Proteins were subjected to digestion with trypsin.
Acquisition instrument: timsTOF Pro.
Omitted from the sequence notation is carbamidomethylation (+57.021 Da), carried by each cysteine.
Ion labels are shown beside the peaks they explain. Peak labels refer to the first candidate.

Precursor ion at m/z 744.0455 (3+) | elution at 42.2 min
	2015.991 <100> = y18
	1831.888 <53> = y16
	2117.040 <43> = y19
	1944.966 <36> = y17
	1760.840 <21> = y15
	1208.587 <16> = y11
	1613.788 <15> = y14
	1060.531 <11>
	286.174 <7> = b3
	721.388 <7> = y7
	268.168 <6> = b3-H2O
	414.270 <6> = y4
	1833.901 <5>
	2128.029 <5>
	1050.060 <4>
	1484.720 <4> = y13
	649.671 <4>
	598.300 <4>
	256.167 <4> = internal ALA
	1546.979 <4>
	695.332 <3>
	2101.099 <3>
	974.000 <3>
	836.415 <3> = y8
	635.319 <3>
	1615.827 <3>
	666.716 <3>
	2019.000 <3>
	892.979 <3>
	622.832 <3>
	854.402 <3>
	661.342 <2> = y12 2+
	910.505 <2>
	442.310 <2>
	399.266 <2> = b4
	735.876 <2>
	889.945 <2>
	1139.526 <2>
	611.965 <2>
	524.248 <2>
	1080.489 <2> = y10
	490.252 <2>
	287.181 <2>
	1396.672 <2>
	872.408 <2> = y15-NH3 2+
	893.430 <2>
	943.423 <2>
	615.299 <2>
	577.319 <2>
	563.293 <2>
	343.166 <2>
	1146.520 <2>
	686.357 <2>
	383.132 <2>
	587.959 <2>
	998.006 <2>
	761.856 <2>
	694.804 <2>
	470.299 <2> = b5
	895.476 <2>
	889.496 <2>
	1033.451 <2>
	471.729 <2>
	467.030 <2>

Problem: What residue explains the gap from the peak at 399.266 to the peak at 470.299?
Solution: The interval measures 71.033 and matches alanine (A), residue mass 71.037.

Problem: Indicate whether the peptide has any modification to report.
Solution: No, none to report.

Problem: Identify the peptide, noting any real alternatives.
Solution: ITALAFEYIKDEDGSYPAVK
Conf.: 0.99